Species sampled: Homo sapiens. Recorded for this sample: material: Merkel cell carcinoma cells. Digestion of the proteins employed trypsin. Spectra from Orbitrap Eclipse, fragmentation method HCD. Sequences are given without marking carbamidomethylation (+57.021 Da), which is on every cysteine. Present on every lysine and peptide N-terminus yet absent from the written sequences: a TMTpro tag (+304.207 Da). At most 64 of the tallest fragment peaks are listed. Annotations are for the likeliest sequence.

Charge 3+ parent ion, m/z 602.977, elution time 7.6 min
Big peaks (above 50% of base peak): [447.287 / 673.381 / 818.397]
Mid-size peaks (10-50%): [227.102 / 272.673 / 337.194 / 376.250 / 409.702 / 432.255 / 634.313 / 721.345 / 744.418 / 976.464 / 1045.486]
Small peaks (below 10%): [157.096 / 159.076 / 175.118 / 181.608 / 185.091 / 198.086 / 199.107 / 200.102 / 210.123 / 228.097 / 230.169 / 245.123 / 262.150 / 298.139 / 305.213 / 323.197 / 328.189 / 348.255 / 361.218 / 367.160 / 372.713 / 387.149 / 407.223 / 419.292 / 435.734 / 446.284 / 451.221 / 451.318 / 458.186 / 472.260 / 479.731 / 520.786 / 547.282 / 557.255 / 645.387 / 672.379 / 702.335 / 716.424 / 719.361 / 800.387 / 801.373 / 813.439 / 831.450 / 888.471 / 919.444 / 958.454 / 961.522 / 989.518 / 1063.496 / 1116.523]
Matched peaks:
447.287,b2
818.397,y8
673.381,b4
721.345,y7
432.255,y4
409.702,y8(2+)
376.250,b1
744.418,b5
634.313,y6
227.102,int PE
1045.486,y11-18
976.464,y10
958.454,y10-18
479.731,y10-18(2+)
888.471,b7
1063.496,y11
831.450,b6
645.387,a4
175.118,y1
547.282,y5
800.387,y8-18
1116.523,y12-18
919.444,y9
451.221,y9-18(2+)
298.139,int APE
262.150,y2
159.076,int AS
458.186,int PSSDA
199.107,int TP
419.292,a2
387.149,int PSSD
989.518,b8
305.213,intact tag
157.096,int PS-28
716.424,a5
801.373,y8-17
245.123,y2-17
961.522,a8
361.218,y3
185.091,int PS
348.255,a1
813.439,b6-18
557.255,int PSSDAV
Best hit: AAPEASGTPSSDAVSR
Match probability: 0.99
Not ruled out: -
Modifications: only the fixed ones
Chemical formula: C68[13C]7H124N20[15N]2O29
Calculated mass: 1805.9080 Da
Matched intensity: 85%
Taxon: Homo sapiens
Order taken from the database: P3-E4